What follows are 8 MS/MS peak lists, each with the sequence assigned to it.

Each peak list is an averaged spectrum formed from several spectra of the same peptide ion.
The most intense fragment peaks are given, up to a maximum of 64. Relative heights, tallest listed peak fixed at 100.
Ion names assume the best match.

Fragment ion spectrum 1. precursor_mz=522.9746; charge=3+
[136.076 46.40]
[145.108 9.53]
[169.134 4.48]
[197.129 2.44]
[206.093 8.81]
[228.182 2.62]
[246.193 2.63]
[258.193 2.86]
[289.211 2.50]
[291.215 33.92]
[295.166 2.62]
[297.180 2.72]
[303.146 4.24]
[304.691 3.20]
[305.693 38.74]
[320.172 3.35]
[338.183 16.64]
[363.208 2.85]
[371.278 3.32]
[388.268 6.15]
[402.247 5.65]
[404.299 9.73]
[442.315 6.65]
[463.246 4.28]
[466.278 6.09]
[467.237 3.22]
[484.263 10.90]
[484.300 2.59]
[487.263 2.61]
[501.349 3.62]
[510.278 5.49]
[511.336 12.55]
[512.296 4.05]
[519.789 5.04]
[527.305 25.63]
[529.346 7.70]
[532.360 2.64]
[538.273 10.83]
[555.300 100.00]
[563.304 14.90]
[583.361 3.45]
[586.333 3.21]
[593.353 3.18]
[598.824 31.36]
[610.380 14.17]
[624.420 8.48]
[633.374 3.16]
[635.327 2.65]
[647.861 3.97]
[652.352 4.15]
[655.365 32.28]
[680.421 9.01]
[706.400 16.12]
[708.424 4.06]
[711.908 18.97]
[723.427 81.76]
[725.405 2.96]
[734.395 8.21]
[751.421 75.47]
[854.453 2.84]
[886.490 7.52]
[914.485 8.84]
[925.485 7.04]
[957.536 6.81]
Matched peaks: 291.22 [y1 +K[+144.1021]], 610.38 [y3 +YR], 305.69 [y3^2], 725.41 [y4 +D], 363.21 [y4^2], 854.45 [y5 +E], 925.49 [y6 +A], 463.25 [y6^2], 519.79 [y7^2 +I], 563.30 [y8^2 +S], 598.82 [y9^2 +A], 655.37 [y10^2 +L], 258.19 [b1 +[+144.1021]-L], 371.28 [b2 +L], 442.32 [b3 +A], 529.35 [b4 +S], 957.54 [b8], 593.35 [y3-NH3], 297.18 [y3-NH3^2], 511.34 [b4-H2O], 624.42 [b5-H2O], 501.35 [a4], 136.08 [Imm-Y], 145.11 [tag ion]
Ranked matches:
* [+144.1021]-LLASIAEDYRK[+144.1021] | near certain
Calculated monoisotopic mass: 1565.9021 Da

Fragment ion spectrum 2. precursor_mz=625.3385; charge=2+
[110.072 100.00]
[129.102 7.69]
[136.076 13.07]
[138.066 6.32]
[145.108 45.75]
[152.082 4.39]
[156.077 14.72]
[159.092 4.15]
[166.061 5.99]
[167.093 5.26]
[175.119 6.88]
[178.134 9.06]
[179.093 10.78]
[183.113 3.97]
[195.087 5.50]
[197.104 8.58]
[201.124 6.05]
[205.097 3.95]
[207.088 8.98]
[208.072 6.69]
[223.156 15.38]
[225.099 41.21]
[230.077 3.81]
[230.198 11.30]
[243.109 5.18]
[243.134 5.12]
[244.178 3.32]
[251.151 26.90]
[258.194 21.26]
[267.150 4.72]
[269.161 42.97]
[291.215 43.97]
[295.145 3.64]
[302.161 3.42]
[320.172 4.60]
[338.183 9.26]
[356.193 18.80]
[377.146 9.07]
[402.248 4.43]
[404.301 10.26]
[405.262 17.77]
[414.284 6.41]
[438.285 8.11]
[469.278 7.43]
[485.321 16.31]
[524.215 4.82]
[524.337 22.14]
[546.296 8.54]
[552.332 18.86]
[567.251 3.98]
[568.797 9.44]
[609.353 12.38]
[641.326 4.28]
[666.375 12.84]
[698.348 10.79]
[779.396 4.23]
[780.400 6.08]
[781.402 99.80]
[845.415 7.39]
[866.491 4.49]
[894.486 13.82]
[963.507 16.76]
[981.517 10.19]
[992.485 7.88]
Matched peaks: 269.16 [y2 +HL], 356.19 [y3 +S], 469.28 [y4 +I], 641.33 [y6 +GD], 698.35 [y7 +G], 845.42 [y8 +F], 992.49 [y9 +F], 258.19 [b1 +[+144.1021]-L], 405.26 [b2 +F], 552.33 [b3 +F], 609.35 [b4 +G], 666.38 [b5 +G], 781.40 [b6 +D], 894.49 [b7 +I], 981.52 [b8 +S], 251.15 [y2-H2O], 338.18 [y3-H2O], 963.51 [b8-H2O], 230.20 [a1], 524.34 [a3], 866.49 [a7], 183.11 [internal IS-H2O], 197.10 [internal SH-CO], 201.12 [internal IS], 205.10 [internal FG], 207.09 [internal SH-H2O], 225.10 [internal SH], 230.08 [internal GGD], 267.15 [internal FF-CO], 295.15 [internal FF], 377.15 [internal FGGD], 110.07 [Imm-H], 145.11 [tag ion]
Ranked matches:
* [+144.1021]-LFFGGDISHL | near certain
Calculated monoisotopic mass: 1248.6625 Da

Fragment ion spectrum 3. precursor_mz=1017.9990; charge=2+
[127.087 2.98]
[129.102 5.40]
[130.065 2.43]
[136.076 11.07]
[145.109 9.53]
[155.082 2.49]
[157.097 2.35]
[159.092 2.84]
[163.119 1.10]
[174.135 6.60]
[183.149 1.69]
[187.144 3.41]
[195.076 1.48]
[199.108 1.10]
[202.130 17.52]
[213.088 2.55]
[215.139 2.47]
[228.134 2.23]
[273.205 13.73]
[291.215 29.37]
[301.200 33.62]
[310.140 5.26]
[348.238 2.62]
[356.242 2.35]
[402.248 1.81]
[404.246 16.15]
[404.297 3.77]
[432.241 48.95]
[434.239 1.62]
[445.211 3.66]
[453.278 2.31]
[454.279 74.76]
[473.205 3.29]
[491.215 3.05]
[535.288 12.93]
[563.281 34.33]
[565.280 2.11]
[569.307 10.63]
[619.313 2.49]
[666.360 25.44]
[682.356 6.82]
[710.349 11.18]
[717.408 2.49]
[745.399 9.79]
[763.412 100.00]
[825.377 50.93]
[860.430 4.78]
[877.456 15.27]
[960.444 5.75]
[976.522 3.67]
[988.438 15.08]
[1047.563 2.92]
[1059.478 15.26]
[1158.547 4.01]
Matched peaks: 291.22 [y1 +K[+144.1021]], 454.28 [y2 +Y], 569.31 [y3 +D], 666.36 [y4 +P], 763.41 [y5 +P], 877.46 [y6 +N], 976.52 [y7 +V], 1047.56 [y8 +A], 202.13 [b1 +[+144.1021]-G], 301.20 [b2 +V], 432.24 [b3 +M], 563.28 [b4 +M], 710.35 [b5 +F], 825.38 [b6 +D], 988.44 [b7 +Y], 1059.48 [b8 +A], 1158.55 [b9 +V], 745.40 [y5-H2O], 860.43 [y6-NH3], 174.14 [a1], 273.21 [a2], 404.25 [a3], 535.29 [a4], 682.36 [a5], 960.44 [a7], 213.09 [internal PD], 310.14 [internal PPD], 473.21 [internal PPDY], 136.08 [Imm-Y], 145.11 [tag ion]
Ranked matches:
* [+144.1021]-GVMMFDYAVNPPDYK[+144.1021] | near certain
Calculated monoisotopic mass: 2033.9834 Da

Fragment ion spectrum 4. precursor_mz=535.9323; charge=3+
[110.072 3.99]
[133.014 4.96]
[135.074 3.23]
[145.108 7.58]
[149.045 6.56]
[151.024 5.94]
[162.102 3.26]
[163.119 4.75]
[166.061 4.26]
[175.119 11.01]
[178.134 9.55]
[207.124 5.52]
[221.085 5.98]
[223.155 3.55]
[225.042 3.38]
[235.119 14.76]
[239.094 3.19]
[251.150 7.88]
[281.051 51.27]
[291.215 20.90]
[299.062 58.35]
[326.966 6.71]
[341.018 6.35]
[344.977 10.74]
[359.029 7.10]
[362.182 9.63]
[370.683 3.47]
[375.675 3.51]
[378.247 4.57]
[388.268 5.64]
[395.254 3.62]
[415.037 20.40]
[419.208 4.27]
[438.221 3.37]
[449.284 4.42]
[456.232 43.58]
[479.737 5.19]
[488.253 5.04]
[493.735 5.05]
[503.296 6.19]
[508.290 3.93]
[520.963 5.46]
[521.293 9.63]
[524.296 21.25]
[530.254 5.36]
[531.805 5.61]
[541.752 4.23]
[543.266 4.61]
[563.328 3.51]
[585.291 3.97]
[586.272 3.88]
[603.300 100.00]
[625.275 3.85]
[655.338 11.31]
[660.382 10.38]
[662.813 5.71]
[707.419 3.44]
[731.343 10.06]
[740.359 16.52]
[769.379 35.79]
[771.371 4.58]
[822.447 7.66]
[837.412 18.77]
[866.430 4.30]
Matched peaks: 175.12 [y1 +R], 456.23 [y4 +GSH], 603.30 [y5 +F], 740.36 [y6 +H], 370.68 [y6^2], 837.41 [y7 +P], 419.21 [y7^2], 541.75 [y9^2 +MN], 662.81 [y11^2 +LE], 395.25 [b2 +[+144.1021]-HL], 524.30 [b3 +E], 655.34 [b4 +M], 769.38 [b5 +N], 866.43 [b6 +P], 438.22 [y4-H2O], 585.29 [y5-H2O], 586.27 [y5-NH3], 493.74 [b7-NH3^2], 530.25 [precursor-NH3^3], 207.12 [internal PH-CO], 235.12 [internal PH], 110.07 [Imm-H], 145.11 [tag ion]
Ranked matches:
* [+144.1021]-HLEMNPHFGSHR | near certain
Calculated monoisotopic mass: 1604.7752 Da

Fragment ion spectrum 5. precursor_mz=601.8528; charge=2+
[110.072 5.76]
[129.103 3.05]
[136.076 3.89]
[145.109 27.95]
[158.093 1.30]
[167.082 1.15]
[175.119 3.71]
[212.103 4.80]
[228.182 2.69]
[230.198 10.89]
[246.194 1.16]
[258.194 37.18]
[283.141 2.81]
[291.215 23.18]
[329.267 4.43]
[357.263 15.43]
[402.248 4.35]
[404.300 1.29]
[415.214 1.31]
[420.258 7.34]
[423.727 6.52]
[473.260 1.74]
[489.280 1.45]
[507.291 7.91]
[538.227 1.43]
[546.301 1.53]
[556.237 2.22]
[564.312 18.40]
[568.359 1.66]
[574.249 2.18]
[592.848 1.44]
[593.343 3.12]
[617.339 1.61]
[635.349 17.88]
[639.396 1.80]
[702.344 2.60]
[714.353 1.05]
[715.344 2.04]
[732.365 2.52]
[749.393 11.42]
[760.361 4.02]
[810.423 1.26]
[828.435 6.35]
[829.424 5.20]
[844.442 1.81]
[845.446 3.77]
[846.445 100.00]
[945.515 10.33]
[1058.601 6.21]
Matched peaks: 291.22 [y1 +K[+144.1021]], 420.26 [y2 +E], 507.29 [y3 +S], 564.31 [y4 +G], 635.35 [y5 +A], 749.39 [y6 +N], 846.45 [y7 +P], 423.73 [y7^2], 945.52 [y8 +V], 473.26 [y8^2], 258.19 [b1 +[+144.1021]-L], 357.26 [b2 +V], 568.36 [b4 +PN], 639.40 [b5 +A], 402.25 [y2-H2O], 489.28 [y3-H2O], 546.30 [y4-H2O], 617.34 [y5-H2O], 732.37 [y6-NH3], 828.44 [y7-H2O], 829.42 [y7-NH3], 415.21 [y7-NH3^2], 230.20 [a1], 329.27 [a2], 592.85 [precursor-H2O^2], 593.34 [precursor-NH3^2], 212.10 [internal PN], 283.14 [internal PNA], 556.24 [internal PNAGSE], 145.11 [tag ion]
Ranked matches:
* [+144.1021]-LVPNAGSEK[+144.1021] | near certain
Calculated monoisotopic mass: 1201.6910 Da

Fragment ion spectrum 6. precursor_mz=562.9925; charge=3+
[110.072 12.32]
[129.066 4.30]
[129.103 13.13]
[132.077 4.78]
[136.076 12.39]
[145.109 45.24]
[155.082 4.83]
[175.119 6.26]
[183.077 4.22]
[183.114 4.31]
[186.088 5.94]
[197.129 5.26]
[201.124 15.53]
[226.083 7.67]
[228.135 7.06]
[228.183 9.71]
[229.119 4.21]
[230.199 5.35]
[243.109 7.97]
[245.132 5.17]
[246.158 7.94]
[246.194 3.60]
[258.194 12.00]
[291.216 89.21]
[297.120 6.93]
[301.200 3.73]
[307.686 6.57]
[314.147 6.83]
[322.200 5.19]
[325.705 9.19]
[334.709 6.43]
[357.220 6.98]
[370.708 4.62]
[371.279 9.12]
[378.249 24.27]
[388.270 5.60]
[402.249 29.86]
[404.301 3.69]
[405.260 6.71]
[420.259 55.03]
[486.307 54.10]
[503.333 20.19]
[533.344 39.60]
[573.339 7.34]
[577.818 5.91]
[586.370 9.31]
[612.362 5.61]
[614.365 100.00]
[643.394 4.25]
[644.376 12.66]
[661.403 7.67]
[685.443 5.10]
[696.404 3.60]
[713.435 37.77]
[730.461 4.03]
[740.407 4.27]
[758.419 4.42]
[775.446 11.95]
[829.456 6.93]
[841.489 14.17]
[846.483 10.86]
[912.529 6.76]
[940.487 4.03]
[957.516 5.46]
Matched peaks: 291.22 [y1 +K[+144.1021]], 420.26 [y2 +E], 533.34 [y3 +L], 661.40 [y4 +Q], 775.45 [y5 +N], 846.48 [y6 +A], 258.19 [b1 +[+144.1021]-L], 371.28 [b2 +L], 486.31 [b3 +D], 614.37 [b4 +Q], 713.44 [b5 +V], 841.49 [b6 +Q], 912.53 [b7 +A], 402.25 [y2-H2O], 643.39 [y4-H2O], 644.38 [y4-NH3], 322.20 [y4-H2O^2], 758.42 [y5-NH3], 829.46 [y6-NH3], 957.52 [y7-NH3], 696.40 [b5-NH3], 230.20 [a1], 586.37 [a4], 685.44 [a5], 186.09 [internal AN], 201.12 [internal LD-CO], 228.14 [internal QV], 229.12 [internal LD], 243.11 [internal NQ], 314.15 [internal QAN], 145.11 [tag ion]
Ranked matches:
* [+144.1021]-LLDQVQANQLEK[+144.1021] | near certain
Calculated monoisotopic mass: 1685.9556 Da

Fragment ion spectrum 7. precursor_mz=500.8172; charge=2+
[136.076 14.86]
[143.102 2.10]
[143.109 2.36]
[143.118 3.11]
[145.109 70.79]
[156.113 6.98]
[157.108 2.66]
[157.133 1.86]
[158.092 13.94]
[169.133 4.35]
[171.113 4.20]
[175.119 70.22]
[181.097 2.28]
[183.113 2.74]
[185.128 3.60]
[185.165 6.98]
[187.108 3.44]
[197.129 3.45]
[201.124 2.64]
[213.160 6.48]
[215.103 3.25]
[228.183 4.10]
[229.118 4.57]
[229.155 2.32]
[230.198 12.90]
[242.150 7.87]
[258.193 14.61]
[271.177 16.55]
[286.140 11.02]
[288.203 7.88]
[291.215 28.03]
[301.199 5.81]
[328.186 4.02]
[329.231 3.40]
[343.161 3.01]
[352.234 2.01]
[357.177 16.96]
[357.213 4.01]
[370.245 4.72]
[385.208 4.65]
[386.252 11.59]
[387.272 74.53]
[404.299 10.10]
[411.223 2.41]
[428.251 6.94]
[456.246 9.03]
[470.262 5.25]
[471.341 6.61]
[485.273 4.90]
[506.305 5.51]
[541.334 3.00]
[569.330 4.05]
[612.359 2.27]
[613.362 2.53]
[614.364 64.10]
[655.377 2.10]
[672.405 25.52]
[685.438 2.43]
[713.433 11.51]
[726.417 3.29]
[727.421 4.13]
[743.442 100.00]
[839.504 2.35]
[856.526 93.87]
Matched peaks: 175.12 [y1 +R], 288.20 [y2 +L], 387.27 [y3 +V], 672.41 [y6 +GLD], 743.44 [y7 +A], 258.19 [b1 +[+144.1021]-I], 329.23 [b2 +A], 386.25 [b3 +G], 614.36 [b5 +LD], 713.43 [b6 +V], 157.11 [y1-H2O], 158.09 [y1-NH3], 271.18 [y2-NH3], 370.25 [y3-NH3], 485.27 [y4-NH3], 655.38 [y6-NH3], 726.42 [y7-NH3], 230.20 [a1], 685.44 [a6], 143.12 [internal GL-CO], 171.11 [internal GL], 185.17 [internal VL-CO], 187.11 [internal DV-CO], 201.12 [internal LD-CO], 213.16 [internal VL], 215.10 [internal DV], 229.12 [internal LD], 242.15 [internal AGL], 286.14 [internal GLD], 328.19 [internal LDV], 357.18 [internal AGLD], 385.21 [internal GLDV], 145.11 [tag ion]
Ranked matches:
* [+144.1021]-IAGLDVLR | near certain
Calculated monoisotopic mass: 999.6199 Da

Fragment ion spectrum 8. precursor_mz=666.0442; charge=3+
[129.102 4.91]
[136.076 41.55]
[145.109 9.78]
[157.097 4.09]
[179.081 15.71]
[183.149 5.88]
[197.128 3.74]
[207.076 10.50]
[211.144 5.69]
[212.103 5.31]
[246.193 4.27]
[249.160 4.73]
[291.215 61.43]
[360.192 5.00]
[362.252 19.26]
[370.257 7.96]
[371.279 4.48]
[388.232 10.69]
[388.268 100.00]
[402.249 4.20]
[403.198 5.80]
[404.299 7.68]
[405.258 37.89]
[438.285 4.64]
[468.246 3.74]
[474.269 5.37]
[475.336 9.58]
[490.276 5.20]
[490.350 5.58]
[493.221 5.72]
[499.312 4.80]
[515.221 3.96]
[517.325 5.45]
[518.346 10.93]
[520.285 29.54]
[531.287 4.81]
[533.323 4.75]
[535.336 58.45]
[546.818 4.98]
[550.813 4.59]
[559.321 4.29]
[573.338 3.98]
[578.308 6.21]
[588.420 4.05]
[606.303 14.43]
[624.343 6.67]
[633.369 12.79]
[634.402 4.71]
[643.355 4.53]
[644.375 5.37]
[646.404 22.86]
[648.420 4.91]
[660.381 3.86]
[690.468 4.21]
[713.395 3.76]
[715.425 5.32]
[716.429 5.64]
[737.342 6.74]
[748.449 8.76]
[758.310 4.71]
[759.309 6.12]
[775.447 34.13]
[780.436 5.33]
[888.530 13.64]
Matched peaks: 291.22 [y1 +K[+144.1021]], 388.27 [y2 +P], 535.34 [y3 +F], 634.40 [y4 +V], 748.45 [y5 +N], 371.28 [b2 +[+144.1021]-LL], 518.35 [b3 +F], 646.40 [b4 +Q], 775.45 [b5 +E], 888.53 [b6 +L], 370.26 [y2-H2O], 517.33 [y3-H2O], 490.35 [a3], 145.11 [tag ion]
Ranked matches:
* [+144.1021]-LLFQELQTMNVFPK[+144.1021] | near certain
Calculated monoisotopic mass: 1995.1107 Da

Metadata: The sample is from Plasmodium falciparum. Fragmentation was done with HCD.